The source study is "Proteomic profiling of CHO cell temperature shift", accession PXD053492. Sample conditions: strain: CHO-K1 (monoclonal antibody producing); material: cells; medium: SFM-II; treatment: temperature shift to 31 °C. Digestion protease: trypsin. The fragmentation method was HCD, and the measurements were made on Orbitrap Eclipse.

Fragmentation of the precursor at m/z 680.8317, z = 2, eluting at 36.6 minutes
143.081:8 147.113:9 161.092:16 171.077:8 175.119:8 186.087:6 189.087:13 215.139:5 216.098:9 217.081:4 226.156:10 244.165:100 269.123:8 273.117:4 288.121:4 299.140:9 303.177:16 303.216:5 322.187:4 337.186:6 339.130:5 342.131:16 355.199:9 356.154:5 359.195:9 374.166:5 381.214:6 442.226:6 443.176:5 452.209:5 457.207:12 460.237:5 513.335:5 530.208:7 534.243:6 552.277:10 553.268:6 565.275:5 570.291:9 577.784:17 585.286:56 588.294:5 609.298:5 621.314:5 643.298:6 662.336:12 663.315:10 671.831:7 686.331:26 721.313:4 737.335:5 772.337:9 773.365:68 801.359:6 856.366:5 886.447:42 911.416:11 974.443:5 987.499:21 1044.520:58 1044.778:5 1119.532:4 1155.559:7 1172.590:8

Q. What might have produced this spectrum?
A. TSQGTLSTPEDPK
Probability: 99%

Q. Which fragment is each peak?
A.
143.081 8 unknown
147.113 9 y1
161.092 16 a2
171.077 8 b2-H2O
175.119 8 unknown
186.087 6 int. QG
189.087 13 b2
215.139 5 int. TL
216.098 9 int. SQ
217.081 4 unknown
226.156 10 y2-H2O
244.165 100 y2
269.123 8 unknown
273.117 4 int. SQG
288.121 4 unknown
299.140 9 unknown
303.177 16 unknown
303.216 5 unknown
322.187 4 unknown
337.186 6 unknown
339.130 5 unknown
342.131 16 int. PED
355.199 9 unknown
356.154 5 b4-H2O
359.195 9 y3
374.166 5 b4
381.214 6 unknown
442.226 6 unknown
443.176 5 int. TPED
452.209 5 unknown
457.207 12 b5-H2O
460.237 5 unknown
513.335 5 unknown
530.208 7 unknown
534.243 6 unknown
552.277 10 unknown
553.268 6 unknown
565.275 5 unknown
570.291 9 b6-H2O
577.784 17 y11-H2O^2
585.286 56 y5
588.294 5 b6
609.298 5 unknown
621.314 5 unknown
643.298 6 unknown
662.336 12 unknown
663.315 10 unknown
671.831 7 parent-H2O^2
686.331 26 y6
721.313 4 unknown
737.335 5 unknown
772.337 9 unknown
773.365 68 y7
801.359 6 unknown
856.366 5 unknown
886.447 42 y8
911.416 11 unknown
974.443 5 unknown
987.499 21 y9
1044.520 58 y10
1044.778 5 unknown
1119.532 4 unknown
1155.559 7 y11-NH3
1172.590 8 y11